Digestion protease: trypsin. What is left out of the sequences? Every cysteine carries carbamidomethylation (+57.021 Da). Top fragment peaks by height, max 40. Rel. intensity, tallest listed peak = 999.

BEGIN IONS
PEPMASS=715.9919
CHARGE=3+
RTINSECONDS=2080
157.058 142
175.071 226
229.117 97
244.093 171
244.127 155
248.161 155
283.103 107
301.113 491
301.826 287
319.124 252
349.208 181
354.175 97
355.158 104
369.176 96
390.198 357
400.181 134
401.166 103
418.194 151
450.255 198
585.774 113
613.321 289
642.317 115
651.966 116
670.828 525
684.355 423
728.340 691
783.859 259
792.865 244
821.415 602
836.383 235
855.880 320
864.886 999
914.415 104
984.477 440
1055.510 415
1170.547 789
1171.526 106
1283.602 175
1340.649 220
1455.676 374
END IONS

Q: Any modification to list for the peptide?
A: Yes, specifically deamidation on N9.

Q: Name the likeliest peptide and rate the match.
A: SSSGVGSEN(+0.98)GIDAYHAYTTTK [very strong]

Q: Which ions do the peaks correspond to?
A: b2-H2O (157.06), b2 (175.07), internal-ID (229.12), b3-H2O (244.09), internal-SGV (244.13), y2 (248.16), b4-H2O (301.11), b4 (319.12), y3 (349.21), a5 (390.20), b5-H2O (400.18), internal-N(+0.98)GID (401.17), b5 (418.19), y4 (450.26), y10++ (585.77), y5 (613.32), y11++ (642.32), y12++ (670.83), y6 (684.36), y13++ (728.34), y14-H2O++ (783.86), y14++ (792.87), y7 (821.42), y15++ (836.38), y16-H2O++ (855.88), y16++ (864.89), y17++ (914.42), y8 (984.48), y9 (1055.51), y10 (1170.55), y12 (1340.65), y13 (1455.68)

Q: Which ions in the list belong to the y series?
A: y2, y3, y4, y5, y6, y7, y8, y9, y10, y11, y12, y13, y14, y15, y16 and y17.

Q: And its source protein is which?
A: aldehyde dehydrogenase (NAD(+)) (SMACR_01396, A0A8S8ZVP3), residues 470 to 490.

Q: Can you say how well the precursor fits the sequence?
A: Theory gives m/z 715.9906; the error is then +1.9 ppm.